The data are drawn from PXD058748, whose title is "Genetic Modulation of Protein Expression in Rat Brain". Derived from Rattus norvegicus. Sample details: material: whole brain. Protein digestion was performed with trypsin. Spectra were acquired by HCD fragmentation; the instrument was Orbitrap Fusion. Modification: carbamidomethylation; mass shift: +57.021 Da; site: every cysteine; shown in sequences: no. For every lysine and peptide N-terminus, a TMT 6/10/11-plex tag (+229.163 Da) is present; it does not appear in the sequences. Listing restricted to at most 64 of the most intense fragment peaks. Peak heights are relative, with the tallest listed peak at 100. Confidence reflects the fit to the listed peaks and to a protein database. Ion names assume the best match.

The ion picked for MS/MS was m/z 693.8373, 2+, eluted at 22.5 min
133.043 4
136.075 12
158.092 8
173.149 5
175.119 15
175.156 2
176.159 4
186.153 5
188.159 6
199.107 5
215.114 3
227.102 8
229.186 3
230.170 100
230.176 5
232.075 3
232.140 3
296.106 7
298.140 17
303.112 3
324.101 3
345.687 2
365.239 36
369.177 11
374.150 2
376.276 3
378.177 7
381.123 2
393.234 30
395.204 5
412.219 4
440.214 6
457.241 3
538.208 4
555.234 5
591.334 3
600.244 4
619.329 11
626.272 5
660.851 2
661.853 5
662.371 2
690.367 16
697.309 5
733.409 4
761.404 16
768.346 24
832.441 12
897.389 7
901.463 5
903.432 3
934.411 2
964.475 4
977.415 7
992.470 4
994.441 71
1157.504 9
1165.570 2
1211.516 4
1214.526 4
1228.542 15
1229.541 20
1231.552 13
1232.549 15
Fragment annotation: 175.12 = y1, 232.14 = y2, 395.20 = y3, 555.23 = y4, 626.27 = y5, 697.31 = y6, 768.35 = y7, 897.39 = y8, 994.44 = y9, 393.23 = b1, 619.33 = b3, 690.37 = b4, 761.40 = b5, 832.44 = b6, 992.47 = b7, 158.09 = y1-17, 215.11 = y2-17, 378.18 = y3-17, 538.21 = y4-17, 977.42 = y9-17, 365.24 = a1, 591.33 = a3, 662.37 = a4, 733.41 = a5, 964.48 = a7, 199.11 = int(PE-28), 227.10 = int(PE), 232.08 = int(AC), 296.11 = int(CY-28), 298.14 = int(PEA), 303.11 = int(AAC), 324.10 = int(CY), 369.18 = int(PEAA), 374.15 = int(AAAC), 381.12 = int(CYG), 440.21 = int(PEAAA), 600.24 = int(PEAAAC), 133.04 = imm C(cam), 136.08 = imm Y, 230.17 = tag ion
Putative peptide: YPEAAACYGR
Confidence in the match: confident, 99%
Mods: only the fixed ones | Explained intensity: 78% | Backbone bonds with an ion: 9 of 9 | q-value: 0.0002 | Protein's organism: Rattus norvegicus | Observed mass: 1385.660 Da | Order taken from the database: none